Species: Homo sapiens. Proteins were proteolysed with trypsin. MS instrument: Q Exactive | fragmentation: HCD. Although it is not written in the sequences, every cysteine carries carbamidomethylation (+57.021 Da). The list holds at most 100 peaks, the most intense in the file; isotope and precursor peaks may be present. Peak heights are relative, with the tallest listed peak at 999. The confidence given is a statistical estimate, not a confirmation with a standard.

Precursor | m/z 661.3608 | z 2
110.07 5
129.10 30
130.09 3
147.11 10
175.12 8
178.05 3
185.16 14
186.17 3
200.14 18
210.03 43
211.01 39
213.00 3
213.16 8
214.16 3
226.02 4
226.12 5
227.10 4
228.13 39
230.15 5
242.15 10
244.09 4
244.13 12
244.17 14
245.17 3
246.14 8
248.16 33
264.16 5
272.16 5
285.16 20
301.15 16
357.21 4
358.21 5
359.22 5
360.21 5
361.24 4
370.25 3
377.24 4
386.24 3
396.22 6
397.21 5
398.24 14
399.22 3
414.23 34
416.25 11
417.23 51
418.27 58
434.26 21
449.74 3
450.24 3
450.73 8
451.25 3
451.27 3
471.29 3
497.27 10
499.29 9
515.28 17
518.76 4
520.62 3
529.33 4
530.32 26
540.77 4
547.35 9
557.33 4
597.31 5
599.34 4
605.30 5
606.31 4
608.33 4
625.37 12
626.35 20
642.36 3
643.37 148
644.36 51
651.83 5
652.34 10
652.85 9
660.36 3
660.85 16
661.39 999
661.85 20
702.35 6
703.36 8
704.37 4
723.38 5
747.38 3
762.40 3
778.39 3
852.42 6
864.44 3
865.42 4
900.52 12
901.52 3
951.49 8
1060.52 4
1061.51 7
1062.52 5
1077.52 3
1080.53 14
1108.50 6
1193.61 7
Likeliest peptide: KLEVEYEQKR [probable]
PTMs: none | Molecular formula: C58H96N16O19 | Mass error: +2.5 ppm | Share of listed intensity explained: 4% | Backbone bonds with an ion: 7 of 9 | From protein: WW domain-binding protein 11 (WBP11, Q9Y2W2) | Position in protein: 109-118 | Species: Homo sapiens | Observed mass: 1320.707 Da
Fragment assignments: 175.12 (y1); 540.77 (y8^2+); 597.31 (y9^2+); 599.34 (b5); 652.34 (p-H2O^2+); 652.85 (p-H2O^2+ 13C); 723.38 (y5); 762.40 (b6); 852.42 (y6); 951.49 (y7); 1080.53 (y8); 1193.61 (y9)